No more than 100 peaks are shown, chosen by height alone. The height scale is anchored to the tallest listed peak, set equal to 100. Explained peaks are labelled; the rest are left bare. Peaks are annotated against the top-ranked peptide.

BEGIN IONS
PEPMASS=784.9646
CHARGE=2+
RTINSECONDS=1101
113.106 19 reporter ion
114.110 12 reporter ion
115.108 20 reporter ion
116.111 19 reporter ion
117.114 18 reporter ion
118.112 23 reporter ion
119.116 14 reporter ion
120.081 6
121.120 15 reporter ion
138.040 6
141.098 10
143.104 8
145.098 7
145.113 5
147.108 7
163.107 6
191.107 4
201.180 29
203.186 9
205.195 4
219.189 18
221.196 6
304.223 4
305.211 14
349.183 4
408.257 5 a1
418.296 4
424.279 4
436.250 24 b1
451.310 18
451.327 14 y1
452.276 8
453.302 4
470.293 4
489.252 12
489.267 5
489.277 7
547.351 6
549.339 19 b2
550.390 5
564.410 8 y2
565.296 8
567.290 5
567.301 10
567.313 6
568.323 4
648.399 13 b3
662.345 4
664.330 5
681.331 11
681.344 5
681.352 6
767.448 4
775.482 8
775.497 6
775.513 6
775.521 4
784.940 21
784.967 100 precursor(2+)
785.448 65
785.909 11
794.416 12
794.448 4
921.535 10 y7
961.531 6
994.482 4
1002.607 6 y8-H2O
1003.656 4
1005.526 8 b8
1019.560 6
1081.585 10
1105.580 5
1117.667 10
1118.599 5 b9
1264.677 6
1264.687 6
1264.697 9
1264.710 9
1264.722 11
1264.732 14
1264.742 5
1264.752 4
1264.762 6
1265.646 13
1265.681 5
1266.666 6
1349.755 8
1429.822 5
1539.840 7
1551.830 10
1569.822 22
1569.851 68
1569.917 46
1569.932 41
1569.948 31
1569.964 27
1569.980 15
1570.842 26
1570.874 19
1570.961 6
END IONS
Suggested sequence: (+304.21)-MLVGGAGDIK(+304.21) (good)
Monoisotopic mass: 1567.9217 Da; Precursor error: -4.5 ppm; Matched intensity: 28%; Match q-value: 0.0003; Protein: T-complex protein 1 subunit zeta (Ahy_A04g017088, A0A445D9Y2); Location: 45-54; Organism: Arachis hypogaea; Order taken from the database: G4-D8

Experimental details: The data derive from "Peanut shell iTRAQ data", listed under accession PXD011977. Sample from Arachis hypogaea. Proteins were subjected to digestion with trypsin. Instrument of acquisition: TripleTOF 5600.